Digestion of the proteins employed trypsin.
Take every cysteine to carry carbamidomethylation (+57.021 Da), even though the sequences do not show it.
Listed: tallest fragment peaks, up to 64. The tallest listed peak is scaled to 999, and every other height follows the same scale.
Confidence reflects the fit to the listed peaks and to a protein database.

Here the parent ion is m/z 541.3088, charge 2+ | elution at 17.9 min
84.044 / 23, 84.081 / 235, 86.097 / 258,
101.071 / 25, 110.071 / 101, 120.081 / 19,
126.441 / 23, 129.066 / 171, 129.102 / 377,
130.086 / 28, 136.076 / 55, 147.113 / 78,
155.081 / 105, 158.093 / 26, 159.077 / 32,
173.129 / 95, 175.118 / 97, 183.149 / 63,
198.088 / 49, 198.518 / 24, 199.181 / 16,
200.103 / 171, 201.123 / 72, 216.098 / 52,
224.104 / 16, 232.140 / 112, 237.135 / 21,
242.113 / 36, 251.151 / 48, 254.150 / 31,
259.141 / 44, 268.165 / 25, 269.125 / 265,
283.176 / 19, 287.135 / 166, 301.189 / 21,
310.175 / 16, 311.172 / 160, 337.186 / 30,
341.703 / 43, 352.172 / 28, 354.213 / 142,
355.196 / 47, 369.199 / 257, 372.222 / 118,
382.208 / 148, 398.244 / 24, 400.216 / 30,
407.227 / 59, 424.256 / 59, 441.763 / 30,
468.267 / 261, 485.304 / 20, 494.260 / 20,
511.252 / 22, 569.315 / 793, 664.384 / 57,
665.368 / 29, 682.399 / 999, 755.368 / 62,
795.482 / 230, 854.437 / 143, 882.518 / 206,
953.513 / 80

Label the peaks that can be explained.
175.118	y1+
232.140	y2+
369.199	y3+
468.267	y4+
569.315	y5+
682.399	y6+
341.703	y6++
795.482	y7+
398.244	y7++
882.518	y8+
441.763	y8++
129.066	b2+
200.103	b3+
287.135	b4+
400.216	b5+
158.093	y1-NH3+
352.172	y3-NH3+
664.384	y6-H2O+
665.368	y6-NH3+
269.125	b4-H2O+
382.208	b5-H2O+
101.071	a2+
259.141	a4+
372.222	a5+
159.077	int(AS)
173.129	int(SI-CO)
198.088	int(GAS-H2O)
201.123	int(SI)
216.098	int(GAS)
237.135	int(VH)
86.097	imm(L/I)
110.071	imm(H)

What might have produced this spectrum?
{"AGASILTVHGR": 0.99}

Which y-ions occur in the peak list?
y1, y2, y3, y4, y5, y6, y7 and y8.

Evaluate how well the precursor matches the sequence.
The mass error is -0.9 ppm, as the calculated m/z is 541.3093.